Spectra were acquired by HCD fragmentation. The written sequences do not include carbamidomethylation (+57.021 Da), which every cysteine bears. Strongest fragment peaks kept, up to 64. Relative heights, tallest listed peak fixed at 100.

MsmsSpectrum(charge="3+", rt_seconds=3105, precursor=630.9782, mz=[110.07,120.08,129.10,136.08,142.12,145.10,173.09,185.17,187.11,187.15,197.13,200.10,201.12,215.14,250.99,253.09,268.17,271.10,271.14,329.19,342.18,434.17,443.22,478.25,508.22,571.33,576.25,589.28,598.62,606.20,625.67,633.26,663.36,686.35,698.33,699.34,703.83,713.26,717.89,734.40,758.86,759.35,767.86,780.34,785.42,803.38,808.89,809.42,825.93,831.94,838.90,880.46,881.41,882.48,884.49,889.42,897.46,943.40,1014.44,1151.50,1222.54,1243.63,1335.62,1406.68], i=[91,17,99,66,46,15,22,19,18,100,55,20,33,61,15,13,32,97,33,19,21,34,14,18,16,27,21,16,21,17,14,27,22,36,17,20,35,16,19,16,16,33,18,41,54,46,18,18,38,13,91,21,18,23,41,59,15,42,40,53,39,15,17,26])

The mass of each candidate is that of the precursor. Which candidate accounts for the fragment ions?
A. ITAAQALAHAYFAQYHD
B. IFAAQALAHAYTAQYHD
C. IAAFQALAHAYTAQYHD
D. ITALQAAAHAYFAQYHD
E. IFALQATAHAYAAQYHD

A

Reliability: high
Fragment ions:
110.07,imm H
120.08,imm F
136.08,imm Y
145.10,int. TA-CO
173.09,int. TA
187.15,a2
197.13,b2-H2O
200.10,int. AQ
215.14,b2
253.09,y2-H2O
268.17,b3-H2O
271.10,y2
271.14,int. AAQ
342.18,int. AAQA
434.17,y3
576.25,y9^2
633.26,y5
703.83,y12^2
758.86,y13-H2O^2
759.35,y13-NH3^2
767.86,y13^2
780.34,y6
803.38,y14^2
838.90,y15^2
889.42,y16^2
943.40,y7
1014.44,y8
1151.50,y9
1222.54,y10
1335.62,y11